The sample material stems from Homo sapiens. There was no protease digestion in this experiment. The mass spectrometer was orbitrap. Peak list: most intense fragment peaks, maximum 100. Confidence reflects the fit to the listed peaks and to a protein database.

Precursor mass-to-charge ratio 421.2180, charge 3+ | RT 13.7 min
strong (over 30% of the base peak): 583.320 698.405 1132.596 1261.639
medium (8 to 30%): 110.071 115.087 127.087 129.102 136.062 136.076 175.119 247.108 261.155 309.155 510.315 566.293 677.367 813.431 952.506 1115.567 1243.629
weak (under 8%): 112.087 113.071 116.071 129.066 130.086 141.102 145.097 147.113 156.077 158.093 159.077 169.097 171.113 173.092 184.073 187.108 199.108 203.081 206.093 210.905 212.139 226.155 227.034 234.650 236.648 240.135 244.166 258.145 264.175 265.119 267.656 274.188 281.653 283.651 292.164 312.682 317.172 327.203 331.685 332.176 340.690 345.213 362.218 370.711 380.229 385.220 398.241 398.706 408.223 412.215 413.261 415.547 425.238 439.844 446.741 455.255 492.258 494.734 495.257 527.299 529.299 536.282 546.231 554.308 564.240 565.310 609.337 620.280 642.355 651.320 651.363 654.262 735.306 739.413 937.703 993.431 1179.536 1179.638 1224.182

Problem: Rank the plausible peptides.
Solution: EYRDGNPRVR
Reliability: confident, 99%

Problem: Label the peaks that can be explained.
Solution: y1 at 175.119; y2 at 274.188; y4^2 at 264.175; y6 at 698.405; y7 at 813.431; y9 at 1132.596; b4 at 564.240; b6 at 735.306; b8^2 at 494.734; y1-NH3 at 158.093; y3-NH3 at 413.261; y4-NH3 at 510.315; y5-NH3^2 at 312.682; y7-NH3^2 at 398.706; y8-NH3 at 952.506; y9-NH3 at 1115.567; b4-H2O at 546.231; a2 at 265.119; p-NH3^3 at 415.547; p at 1261.639; immonium R-NH3 at 112.087; immonium Y at 136.076

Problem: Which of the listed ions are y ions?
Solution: y1, y2, y4, y6, y7 and y9.